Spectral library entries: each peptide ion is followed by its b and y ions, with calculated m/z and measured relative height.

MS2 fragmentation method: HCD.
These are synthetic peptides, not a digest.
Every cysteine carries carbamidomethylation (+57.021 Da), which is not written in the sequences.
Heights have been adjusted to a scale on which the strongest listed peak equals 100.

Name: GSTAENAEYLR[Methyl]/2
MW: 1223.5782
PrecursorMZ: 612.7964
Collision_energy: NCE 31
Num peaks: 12
145.061 4 b2
189.135 26 y1
246.108 4 b3
302.219 13 y2
317.146 4 b4
465.282 30 y3
594.325 42 y4
665.362 54 y5
779.405 100 y6
908.447 95 y7
979.484 46 y8
1080.532 9 y9

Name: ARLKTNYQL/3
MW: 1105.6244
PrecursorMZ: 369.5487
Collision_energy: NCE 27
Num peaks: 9
132.102 100 y1
228.146 33 b2
341.230 33 b3
342.711 41 b6^2
424.243 100 b7^2
469.325 22 b4
488.272 87 b8^2
570.372 22 b5
684.415 30 b6

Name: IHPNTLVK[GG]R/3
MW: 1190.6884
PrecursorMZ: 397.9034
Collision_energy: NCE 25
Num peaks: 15
175.119 8 y1
251.150 37 b2
258.666 5 y3^2
282.150 5 b5^2
315.208 2 y4^2
338.692 2 b6^2
417.257 44 y2
471.280 27 y7^2
516.325 100 y3
563.294 51 b5
629.409 12 y4
676.378 13 b6
730.457 8 y5
775.446 1 b7
844.500 6 y6

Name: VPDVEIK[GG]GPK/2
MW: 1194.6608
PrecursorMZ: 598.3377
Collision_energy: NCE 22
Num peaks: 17
197.128 5 b2
244.166 1 y2
301.187 6 y3
312.155 5 b3
411.224 5 b4
500.277 6 y8^2
540.266 3 b5
543.325 4 y4
548.803 100 y9^2
653.350 2 b6
656.409 4 y5
785.452 10 y6
884.520 5 y7
895.488 5 b7
952.510 1 b8
999.547 14 y8
1096.600 5 y9

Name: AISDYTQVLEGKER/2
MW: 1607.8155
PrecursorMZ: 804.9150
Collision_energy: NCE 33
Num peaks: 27
175.119 20 y1
185.128 55 b2
272.160 10 b3
304.162 12 y2
387.187 22 b4
432.257 5 y3
479.769 3 y8^2
489.278 56 y4
530.293 15 y9^2
550.251 8 b5
611.825 20 y10^2
618.321 48 y5
651.298 4 b6
653.338 1 b12^2
669.338 13 y11^2
712.854 56 y12^2
731.405 100 y6
769.396 8 y13^2
779.357 5 b7
830.473 72 y7
878.425 6 b8
958.532 62 y8
1059.579 95 y9
1222.643 35 y10
1337.670 23 y11
1424.702 77 y12
1434.711 1 b13

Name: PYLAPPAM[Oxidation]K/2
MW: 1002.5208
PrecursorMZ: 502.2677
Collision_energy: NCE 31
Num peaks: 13
147.113 5 y1
261.123 62 b2
280.149 3 y5^2
294.148 4 y2
374.207 30 b3
445.245 11 b4
462.238 9 y4
542.297 3 b5
559.291 100 y5
630.328 30 y6
710.387 3 b7
743.412 28 y7
906.475 12 y8